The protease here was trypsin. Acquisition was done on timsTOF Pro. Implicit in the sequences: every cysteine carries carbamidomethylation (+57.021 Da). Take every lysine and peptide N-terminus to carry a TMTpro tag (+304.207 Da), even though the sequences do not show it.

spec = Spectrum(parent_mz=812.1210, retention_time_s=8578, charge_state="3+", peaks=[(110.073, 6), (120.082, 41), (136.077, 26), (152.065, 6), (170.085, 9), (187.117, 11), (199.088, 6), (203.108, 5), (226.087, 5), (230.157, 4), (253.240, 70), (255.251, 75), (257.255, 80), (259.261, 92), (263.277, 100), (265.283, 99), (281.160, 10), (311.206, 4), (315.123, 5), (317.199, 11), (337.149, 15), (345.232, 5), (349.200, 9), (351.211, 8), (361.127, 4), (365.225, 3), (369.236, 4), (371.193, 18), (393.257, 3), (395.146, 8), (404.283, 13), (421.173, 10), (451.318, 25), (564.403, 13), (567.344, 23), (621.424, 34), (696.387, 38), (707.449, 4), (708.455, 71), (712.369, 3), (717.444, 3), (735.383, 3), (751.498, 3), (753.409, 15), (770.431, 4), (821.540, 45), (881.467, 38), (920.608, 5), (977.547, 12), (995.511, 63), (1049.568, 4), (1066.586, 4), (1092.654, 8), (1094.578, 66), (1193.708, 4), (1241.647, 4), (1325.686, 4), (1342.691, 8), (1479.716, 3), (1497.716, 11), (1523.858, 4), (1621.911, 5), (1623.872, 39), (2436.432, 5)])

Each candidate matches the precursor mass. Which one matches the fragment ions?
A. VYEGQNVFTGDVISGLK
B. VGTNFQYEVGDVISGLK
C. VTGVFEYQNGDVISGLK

Answer A: VYEGQNVFTGDVISGLK.

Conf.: confident
Assignments: 120.082 -> imm(F); 136.077 -> imm(Y); 404.283 -> b1; 421.173 -> int FTGD; 451.318 -> y1; 564.403 -> y2; 567.344 -> b2; 621.424 -> y3; 696.387 -> b3; 708.455 -> y4; 753.409 -> b4; 821.540 -> y5; 881.467 -> b5; 920.608 -> y6; 995.511 -> b6; 1066.586 -> a7; 1092.654 -> y8; 1094.578 -> b7; 1193.708 -> y9; 1241.647 -> b8; 1342.691 -> b9; 1497.716 -> b11-NH3